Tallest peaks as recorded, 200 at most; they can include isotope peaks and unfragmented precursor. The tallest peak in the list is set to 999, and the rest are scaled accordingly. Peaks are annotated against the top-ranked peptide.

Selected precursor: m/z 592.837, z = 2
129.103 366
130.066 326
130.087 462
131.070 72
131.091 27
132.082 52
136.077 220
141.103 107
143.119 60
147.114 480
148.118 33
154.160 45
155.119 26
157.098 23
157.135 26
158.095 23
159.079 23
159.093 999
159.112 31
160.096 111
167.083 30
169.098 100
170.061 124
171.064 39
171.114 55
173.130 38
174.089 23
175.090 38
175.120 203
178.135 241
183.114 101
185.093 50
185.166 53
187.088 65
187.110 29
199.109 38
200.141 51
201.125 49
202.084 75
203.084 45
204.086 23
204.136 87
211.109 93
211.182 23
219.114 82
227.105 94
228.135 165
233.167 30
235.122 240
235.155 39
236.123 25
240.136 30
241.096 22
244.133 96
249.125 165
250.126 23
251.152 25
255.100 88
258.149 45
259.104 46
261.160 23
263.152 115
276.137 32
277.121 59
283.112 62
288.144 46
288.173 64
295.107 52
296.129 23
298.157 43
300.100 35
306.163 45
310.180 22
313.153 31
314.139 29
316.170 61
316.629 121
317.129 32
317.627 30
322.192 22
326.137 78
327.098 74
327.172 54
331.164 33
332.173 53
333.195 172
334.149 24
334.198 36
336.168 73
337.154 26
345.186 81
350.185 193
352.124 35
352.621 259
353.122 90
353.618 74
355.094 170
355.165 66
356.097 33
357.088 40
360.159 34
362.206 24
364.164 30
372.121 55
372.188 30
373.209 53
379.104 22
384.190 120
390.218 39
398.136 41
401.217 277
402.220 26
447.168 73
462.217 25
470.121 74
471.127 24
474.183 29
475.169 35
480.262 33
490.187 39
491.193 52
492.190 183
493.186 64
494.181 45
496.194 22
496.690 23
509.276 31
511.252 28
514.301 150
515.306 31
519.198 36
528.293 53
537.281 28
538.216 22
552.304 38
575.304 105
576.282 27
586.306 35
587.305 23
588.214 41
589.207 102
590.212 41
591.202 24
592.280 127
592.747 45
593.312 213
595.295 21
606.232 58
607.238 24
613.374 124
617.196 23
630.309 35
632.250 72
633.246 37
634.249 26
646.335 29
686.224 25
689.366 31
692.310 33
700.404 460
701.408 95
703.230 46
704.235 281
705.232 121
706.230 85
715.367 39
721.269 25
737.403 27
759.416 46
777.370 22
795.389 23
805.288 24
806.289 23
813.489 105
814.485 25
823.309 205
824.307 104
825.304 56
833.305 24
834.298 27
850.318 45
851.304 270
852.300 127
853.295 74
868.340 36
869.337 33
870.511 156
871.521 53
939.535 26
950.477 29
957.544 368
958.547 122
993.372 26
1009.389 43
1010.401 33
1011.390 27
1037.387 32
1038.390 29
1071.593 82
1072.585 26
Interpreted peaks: y1 = 175.120 | y3 = 401.217 | y4 = 514.301 | y5 = 613.374 | y6 = 700.404 | y7 = 813.489 | y8 = 870.511 | y9 = 957.544 | y10 = 1071.593 | b2 = 228.135 | b4 = 372.188 | y1-NH3 = 158.095 | y3-NH3 = 384.190 | y9-H2O = 939.535 | b2-NH3 = 211.109 | b4-NH3 = 355.165 | a2 = 200.141 | int. SGL-H2O = 240.136 | int. NSG-H2O = 241.096 | int. SGL = 258.149 | int. NSG = 259.104 | y3 iso1 = 402.220 | y4 iso1 = 515.306 | y6 iso1 = 701.408 | y8 iso1 = 871.521 | y9 iso1 = 958.547
Possible sequences: {"LNSGLSVIPER": "firm, 99%"}
Formula: C51H89N15O17; Calculated mass: 1183.6561 Da; Intensity explained: 19%; Bond coverage: 9 of 10; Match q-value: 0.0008; Taxon: Bombyx mori; Precursor neutral mass: 1183.659 Da; Residues the ladder does not order: P9-E10

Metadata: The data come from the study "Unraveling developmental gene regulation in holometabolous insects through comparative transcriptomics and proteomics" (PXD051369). Sample organism: Bombyx mori. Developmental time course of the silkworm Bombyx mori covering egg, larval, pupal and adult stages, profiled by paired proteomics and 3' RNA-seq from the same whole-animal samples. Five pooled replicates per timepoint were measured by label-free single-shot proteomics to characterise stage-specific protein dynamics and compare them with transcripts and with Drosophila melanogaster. Sample conditions: material: whole animal; time: egg, freshly laid (white); stage: egg. Protease for the digest: trypsin. Which instrument and fragmentation? Orbitrap Exploris 480 and HCD.